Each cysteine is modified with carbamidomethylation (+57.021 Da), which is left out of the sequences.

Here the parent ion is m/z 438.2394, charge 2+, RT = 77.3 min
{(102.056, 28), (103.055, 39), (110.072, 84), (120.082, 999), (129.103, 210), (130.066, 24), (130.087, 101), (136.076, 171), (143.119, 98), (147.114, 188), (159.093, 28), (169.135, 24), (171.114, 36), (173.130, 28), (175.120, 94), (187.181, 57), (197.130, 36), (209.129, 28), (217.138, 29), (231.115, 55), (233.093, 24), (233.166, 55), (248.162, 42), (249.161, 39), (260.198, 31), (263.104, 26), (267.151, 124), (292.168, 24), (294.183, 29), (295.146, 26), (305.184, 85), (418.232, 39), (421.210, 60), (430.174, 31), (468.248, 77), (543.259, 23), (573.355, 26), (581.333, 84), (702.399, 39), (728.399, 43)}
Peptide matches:
- FFLYGTK (confident, 99%)
Modifications: none | Formula: C45H62N8O10 | Precursor error: +6.1 ppm | Explained intensity: 65% | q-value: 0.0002 | Observed mass: 874.464 Da | Order taken from the database: none
Fragment assignments:
{(102.056, 28) unknown, (103.055, 39) unknown, (110.072, 84) unknown, (120.082, 999) imm(F), (129.103, 210) y1-H2O, (130.066, 24) unknown, (130.087, 101) y1-NH3, (136.076, 171) imm(Y), (143.119, 98) unknown, (147.114, 188) y1, (159.093, 28) unknown, (169.135, 24) unknown, (171.114, 36) unknown, (173.130, 28) unknown, (175.120, 94) unknown, (187.181, 57) unknown, (197.130, 36) unknown, (209.129, 28) unknown, (217.138, 29) unknown, (231.115, 55) unknown, (233.093, 24) unknown, (233.166, 55) unknown, (248.162, 42) y2, (249.161, 39) unknown, (260.198, 31) unknown, (263.104, 26) unknown, (267.151, 124) a2, (292.168, 24) unknown, (294.183, 29) unknown, (295.146, 26) b2, (305.184, 85) y3, (418.232, 39) unknown, (421.210, 60) unknown, (430.174, 31) unknown, (468.248, 77) y4, (543.259, 23) unknown, (573.355, 26) unknown, (581.333, 84) y5, (702.399, 39) unknown, (728.399, 43) y6}

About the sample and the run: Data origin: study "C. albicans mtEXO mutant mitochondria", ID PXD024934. Organism of origin: Candida albicans. Recorded for this sample: material: isolated mitochondria; extract: FASP trypsin digest. The proteins underwent trypsin digestion. Fragmentation by HCD; spectra measured on LTQ Orbitrap Elite.